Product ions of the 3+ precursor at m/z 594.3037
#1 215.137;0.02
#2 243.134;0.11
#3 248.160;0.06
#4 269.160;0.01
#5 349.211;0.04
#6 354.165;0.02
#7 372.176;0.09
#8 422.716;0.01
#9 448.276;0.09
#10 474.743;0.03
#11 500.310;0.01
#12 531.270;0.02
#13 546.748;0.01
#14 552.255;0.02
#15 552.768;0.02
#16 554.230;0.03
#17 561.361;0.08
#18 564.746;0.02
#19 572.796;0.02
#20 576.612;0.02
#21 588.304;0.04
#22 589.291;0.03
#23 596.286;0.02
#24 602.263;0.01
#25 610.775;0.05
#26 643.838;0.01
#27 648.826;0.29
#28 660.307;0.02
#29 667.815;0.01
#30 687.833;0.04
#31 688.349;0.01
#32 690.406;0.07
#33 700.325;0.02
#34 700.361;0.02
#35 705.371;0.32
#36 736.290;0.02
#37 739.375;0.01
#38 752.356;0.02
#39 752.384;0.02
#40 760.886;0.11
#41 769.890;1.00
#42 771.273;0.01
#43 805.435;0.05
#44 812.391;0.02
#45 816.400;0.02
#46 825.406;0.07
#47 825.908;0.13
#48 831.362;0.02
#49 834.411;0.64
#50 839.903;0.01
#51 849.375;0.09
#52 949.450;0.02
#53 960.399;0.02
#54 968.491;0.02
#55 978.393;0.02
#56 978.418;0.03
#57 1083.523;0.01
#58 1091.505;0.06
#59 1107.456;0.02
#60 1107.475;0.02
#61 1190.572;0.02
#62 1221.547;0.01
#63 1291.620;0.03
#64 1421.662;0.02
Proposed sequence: LEELGRDYDELVTTK
Estimated probability: 0.99
Other possibilities: -
PTMs: none
Calculated mass: 1779.8891 Da
Observed mass: 1779.889 Da
Order taken from the database: G5-R6, T14-K15
Fragment annotation: 248.160 = y2 | 349.211 = y3 | 448.276 = y4 | 561.361 = y5 | 690.406 = y6 | 805.435 = y7 | 968.491 = y8 | 1083.523 = y9 | 648.826 = y11 2+ | 705.371 = y12 2+ | 769.890 = y13 2+ | 834.411 = y14 2+ | 243.134 = b2 | 372.176 = b3 | 1091.505 = b9 | 610.775 = b10 2+ | 760.886 = y13-H2O 2+ | 825.406 = y14-H2O 2+ | 825.908 = y14-NH3 2+ | 354.165 = b3-H2O | 602.263 = b10-NH3 2+ | 215.137 = a2 | 588.304 = precursor-H2O 3+

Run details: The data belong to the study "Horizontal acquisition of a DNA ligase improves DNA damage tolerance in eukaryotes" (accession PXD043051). The origin of the sample is Adineta vaga. Sample details: material: whole animal soluble protein extract. The protease used was trypsin. The measurements were made on timsTOF Pro.